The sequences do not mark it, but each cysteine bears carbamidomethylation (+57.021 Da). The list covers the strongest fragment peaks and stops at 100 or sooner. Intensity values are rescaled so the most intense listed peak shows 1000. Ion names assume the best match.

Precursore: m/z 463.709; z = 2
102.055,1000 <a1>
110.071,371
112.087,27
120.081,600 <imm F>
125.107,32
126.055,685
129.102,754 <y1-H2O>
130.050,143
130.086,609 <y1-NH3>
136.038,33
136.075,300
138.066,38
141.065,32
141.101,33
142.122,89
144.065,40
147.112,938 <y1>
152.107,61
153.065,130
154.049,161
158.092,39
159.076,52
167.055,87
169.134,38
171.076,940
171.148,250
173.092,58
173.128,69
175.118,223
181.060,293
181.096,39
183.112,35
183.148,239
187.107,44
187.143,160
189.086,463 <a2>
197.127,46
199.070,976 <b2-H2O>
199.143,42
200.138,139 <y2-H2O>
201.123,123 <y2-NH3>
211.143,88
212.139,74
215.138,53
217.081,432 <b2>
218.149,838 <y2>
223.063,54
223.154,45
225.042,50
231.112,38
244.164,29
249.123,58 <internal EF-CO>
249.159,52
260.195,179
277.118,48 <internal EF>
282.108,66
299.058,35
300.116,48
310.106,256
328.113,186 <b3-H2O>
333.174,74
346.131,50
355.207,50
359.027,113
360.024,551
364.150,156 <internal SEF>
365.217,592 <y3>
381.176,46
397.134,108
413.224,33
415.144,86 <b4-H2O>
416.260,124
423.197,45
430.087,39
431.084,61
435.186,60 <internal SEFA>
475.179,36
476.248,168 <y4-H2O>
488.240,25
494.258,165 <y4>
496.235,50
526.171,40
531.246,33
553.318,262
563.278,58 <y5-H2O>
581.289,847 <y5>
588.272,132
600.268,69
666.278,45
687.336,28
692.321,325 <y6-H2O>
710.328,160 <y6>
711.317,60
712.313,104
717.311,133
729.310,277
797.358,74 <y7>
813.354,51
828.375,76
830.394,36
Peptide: ESESEFAK, probability 99%
Bonds covered: 7 of 7
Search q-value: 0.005
Cleavage: one end was not made by the enzyme

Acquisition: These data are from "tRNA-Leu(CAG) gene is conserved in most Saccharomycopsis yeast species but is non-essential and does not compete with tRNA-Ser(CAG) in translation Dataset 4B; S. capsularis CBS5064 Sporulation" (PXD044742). Species: Saccharomycopsis capsularis. The study asks whether the conserved tRNA-Leu(CAG) gene of Saccharomycopsis yeasts causes CUG codons to be read as leucine as well as serine, particularly in meiosis and sporulation genes. This dataset holds shotgun proteomics of sporulating Saccharomycopsis capsularis strain CBS 5064 cultures, searched for CUG-site amino acid identity. Sample conditions: strain: CBS 5064; material: cells; treatment: sporulation conditions; medium: YM agar; time: 24 days at 25 °C. The digest was prepared with trypsin. Acquired on Q Exactive. Fragment peaks have been charge-reduced to 1+ wherever their charge could be determined.